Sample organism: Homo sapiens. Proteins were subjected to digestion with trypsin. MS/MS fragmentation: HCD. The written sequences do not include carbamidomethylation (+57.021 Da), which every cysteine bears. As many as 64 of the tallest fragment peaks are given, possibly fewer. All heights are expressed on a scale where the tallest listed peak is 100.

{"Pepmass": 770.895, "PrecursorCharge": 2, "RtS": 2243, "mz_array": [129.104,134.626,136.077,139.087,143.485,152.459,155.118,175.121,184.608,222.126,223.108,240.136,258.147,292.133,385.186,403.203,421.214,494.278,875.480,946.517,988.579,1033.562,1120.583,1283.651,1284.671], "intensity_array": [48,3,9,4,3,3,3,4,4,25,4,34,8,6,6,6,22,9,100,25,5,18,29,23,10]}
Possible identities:
1) EKYSSAPNAVAFTR: very high
Monoisotopic mass: 1539.7682 Da
Source protein: Ras-specific guanine nucleotide-releasing factor RalGPS2 (RALGPS2, Q86X27)
Measured neutral mass: 1539.775 Da
Residues the ladder does not order: E1-K2, P7-V10, A11-T13
Assigned peaks: y8 (875.480); b2-H2O (240.136); y11 (1120.583); y9 (946.517); y12 (1283.651); b3 (421.214); y10 (1033.562); y4 (494.278); Imm-Y (136.077); b2 (258.147); b3-H2O (403.203); y1 (175.121)